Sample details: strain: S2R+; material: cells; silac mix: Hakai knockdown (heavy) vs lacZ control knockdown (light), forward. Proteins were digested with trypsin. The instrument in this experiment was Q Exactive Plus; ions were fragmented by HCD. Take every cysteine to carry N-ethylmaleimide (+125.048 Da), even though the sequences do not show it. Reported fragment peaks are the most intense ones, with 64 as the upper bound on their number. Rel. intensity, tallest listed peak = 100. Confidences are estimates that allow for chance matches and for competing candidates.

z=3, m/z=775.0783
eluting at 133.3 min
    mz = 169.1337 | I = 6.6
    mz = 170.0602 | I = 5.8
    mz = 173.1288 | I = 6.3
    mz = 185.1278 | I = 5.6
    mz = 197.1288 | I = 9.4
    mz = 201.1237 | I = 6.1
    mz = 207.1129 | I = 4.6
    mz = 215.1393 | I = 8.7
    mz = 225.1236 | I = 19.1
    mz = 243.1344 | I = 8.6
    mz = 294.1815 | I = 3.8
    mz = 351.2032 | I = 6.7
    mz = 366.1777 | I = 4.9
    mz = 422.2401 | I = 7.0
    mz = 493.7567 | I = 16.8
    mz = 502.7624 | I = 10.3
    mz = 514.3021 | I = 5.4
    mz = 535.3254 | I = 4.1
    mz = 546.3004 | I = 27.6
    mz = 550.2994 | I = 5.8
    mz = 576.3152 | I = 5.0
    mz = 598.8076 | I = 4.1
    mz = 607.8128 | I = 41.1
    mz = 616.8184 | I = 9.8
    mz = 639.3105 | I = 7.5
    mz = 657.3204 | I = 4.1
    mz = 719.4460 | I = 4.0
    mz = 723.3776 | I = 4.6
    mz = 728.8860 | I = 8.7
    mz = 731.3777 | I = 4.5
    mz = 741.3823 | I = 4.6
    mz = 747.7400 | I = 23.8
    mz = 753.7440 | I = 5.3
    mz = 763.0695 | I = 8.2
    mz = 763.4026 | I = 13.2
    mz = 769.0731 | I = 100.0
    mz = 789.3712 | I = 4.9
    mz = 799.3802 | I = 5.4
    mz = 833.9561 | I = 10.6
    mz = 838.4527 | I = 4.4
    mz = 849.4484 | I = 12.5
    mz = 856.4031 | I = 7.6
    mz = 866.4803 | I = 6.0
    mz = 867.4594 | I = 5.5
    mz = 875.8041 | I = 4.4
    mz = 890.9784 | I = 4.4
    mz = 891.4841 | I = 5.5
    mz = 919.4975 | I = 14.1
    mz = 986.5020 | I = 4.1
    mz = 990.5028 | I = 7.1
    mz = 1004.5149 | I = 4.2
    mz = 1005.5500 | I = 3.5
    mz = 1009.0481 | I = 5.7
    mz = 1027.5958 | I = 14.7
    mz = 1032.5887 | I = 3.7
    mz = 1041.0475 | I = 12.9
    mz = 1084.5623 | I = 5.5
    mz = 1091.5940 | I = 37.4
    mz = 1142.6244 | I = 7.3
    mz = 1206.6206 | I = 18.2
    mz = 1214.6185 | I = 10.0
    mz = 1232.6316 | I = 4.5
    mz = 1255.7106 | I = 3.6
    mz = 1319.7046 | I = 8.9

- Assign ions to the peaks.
  y(2) = 294.1815; y(3) = 351.2032; y(4) = 422.2401; y(5) = 535.3254; y(7) = 719.4460; y(8) = 866.4803; y(10) = 1091.5940; y(10)++ = 546.3004; y(11) = 1206.6206; y(12) = 1319.7046; y(13)++ = 728.8860; y(15)++ = 833.9561; y(16)++ = 890.9784; y(19)++ = 1041.0475; y(20)++ = 1084.5623; y(20)+++ = 723.3776; b(2) = 243.1344; b(6) = 657.3204; b(8) = 867.4594; b(9) = 1004.5149; b(9)++ = 502.7624; b(11) = 1232.6316; b(11)++ = 616.8184; y(10)-CH4SO = 1027.5958; y(10)-CH4SO++ = 514.3021; y(11)-CH4SO = 1142.6244; y(12)-CH4SO = 1255.7106; y(19)-CH4SO++ = 1009.0481; b(2)-H2O = 225.1236; b(6)-H2O = 639.3105; b(8)-H2O = 849.4484; b(9)-H2O = 986.5020; b(9)-H2O++ = 493.7567; b(10)-H2O++ = 550.2994; b(11)-H2O = 1214.6185; b(11)-H2O++ = 607.8128; a(2) = 215.1393; precursor-CH4SO+++ = 753.7440; precursor-H2O+++ = 769.0731; internal AL = 185.1278; internal HID = 366.1777; internal PLHID = 576.3152; y(16)++ 13C = 891.4841

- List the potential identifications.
  (+42.01)-LSGDKNPLHIDPQM(+15.99)ALLAGFK (0.85); or something unlisted (0.15)